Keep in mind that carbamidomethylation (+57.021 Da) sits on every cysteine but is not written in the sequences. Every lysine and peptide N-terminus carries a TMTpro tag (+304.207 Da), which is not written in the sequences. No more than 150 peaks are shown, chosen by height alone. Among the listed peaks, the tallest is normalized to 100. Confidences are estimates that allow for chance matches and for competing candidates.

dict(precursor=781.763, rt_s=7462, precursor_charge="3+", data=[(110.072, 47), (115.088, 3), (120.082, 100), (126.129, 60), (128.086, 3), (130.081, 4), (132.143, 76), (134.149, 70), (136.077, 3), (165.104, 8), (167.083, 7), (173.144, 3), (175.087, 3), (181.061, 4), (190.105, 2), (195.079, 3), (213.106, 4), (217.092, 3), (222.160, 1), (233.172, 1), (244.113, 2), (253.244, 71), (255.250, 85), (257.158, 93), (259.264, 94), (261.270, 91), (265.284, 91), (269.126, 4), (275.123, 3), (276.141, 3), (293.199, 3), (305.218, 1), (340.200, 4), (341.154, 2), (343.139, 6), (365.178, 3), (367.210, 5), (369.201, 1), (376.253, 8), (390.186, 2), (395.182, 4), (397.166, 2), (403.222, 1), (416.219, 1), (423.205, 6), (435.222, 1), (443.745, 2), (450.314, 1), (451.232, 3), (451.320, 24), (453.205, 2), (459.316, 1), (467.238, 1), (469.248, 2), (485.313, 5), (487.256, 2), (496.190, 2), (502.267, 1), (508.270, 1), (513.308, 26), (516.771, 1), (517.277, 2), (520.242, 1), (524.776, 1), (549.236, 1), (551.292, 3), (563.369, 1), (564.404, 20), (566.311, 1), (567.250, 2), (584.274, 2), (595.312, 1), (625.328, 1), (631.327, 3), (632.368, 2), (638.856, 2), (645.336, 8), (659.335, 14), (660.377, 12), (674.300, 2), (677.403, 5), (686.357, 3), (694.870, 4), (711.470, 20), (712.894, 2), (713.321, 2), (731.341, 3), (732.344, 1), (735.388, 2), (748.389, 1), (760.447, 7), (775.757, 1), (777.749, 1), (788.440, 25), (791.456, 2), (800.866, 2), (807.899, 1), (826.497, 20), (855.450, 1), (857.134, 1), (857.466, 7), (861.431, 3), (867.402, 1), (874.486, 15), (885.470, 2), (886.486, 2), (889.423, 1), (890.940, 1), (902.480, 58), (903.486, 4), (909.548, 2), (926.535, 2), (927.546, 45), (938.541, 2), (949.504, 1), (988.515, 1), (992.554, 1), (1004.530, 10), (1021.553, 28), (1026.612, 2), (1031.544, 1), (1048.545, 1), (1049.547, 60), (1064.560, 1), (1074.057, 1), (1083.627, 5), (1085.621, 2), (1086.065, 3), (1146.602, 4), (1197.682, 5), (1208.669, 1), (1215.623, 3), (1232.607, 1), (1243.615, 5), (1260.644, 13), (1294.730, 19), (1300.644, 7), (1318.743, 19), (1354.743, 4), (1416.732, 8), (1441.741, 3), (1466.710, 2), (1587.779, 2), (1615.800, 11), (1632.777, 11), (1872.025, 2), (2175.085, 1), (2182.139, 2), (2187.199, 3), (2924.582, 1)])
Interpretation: AHFQNFPNGVTDFIK
Chance of being right: 99%
Could also be: nothing close
Elemental formula: C97[13C]14H165N23[15N]4O28 | Intensity explained: 55%
Peak labels:
y1 +K	451.320
y2 +I	564.404
y3 +F	711.470
y4 +D	826.497
y5 +T	927.546
y6 +V	1026.612
y7 +G	1083.627
y8 +N	1197.682
y9 +P	1294.730
b1 +A	376.253
b2 +H	513.308
b2++	257.158
b3 +F	660.377
b4 +Q	788.440
b5 +N	902.480
b6 +F	1049.547
b7 +P	1146.602
b8 +N	1260.644
b9++ +G	659.335
b10 +V	1416.732
y9-H2O++	638.856
y10-NH3++	712.894
b6-H2O	1031.544
b8-NH3	1243.615
b9-NH3	1300.644
b12-H2O++	807.899
a2	485.313
a5	874.486
a6	1021.553
precursor-H2O+++	775.757
internal PNG	269.126
H immonium	110.072
F immonium	120.082
tag reporter	126.129
tag reporter	132.143
tag reporter	134.149
b5 13C	903.486

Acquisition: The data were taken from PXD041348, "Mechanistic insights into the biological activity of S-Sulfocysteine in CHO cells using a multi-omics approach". Origin (species): Cricetulus griseus. Experimental condition: run type: fraction series; strain: CHO-K1 GS; material: cells; extract: tryptic peptides, high pH reversed-phase fraction; fraction: fraction 4. Enzymatic digestion was performed using trypsin. Instrument used: timsTOF Pro.